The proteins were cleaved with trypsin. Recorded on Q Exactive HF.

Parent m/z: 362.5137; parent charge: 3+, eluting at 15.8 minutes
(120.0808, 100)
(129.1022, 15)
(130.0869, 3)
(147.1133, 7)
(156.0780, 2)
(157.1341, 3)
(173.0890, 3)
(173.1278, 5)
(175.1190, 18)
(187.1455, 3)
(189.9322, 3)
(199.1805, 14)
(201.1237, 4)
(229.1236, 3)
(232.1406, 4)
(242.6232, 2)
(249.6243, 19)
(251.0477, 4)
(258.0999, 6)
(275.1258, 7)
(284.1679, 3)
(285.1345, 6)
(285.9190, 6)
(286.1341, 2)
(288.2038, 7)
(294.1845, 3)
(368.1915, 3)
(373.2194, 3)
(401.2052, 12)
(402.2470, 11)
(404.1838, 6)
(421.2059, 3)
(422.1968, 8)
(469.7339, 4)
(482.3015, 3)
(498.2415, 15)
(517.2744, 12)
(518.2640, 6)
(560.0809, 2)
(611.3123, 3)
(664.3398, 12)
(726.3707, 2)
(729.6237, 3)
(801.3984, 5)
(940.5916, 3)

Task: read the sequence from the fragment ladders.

The precursor ion at m/z 362.5137 carries charge 3+, so its neutral mass is 1084.519 Da.

y ladder (C-terminus first), start = water + proton (19.018):
y1 175.1190: +156.1012 = R
y2 288.2038: +113.0848 = L/I
y3 402.2470: +114.0432 = N
y4 517.2744: +115.0274 = D
y5 664.3398: +147.0654 = F
y6 801.3984: +137.0586 = H
Subtracting the last y ion from MH+: 284.13 = a mass that would fit F + H

b fragments, read from the N-terminus, starting with one proton (1.007):
b2 285.1345: +284.1272 = a mass that would fit F + H
b3 422.1968: +137.0623 = H

Combined: (284.1272 Da)HFDNLR. These steps give only the mass of each gap. Each L may be isoleucine.

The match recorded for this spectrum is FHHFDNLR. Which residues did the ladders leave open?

The gap of 284.1272 is FH, calculated 284.127.
Calculated mass 1084.520 Da; observed 1084.519 Da.

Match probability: 0.99
Matched peaks: 120.0808: immonium F | 175.1190: y1 | 275.1258: internal HH | 285.1345: b2 | 288.2038: y2 | 401.2052: y6 2+ | 402.2470: y3 | 404.1838: b3-H2O | 422.1968: b3 | 469.7339: y7 2+ | 517.2744: y4 | 664.3398: y5 | 801.3984: y6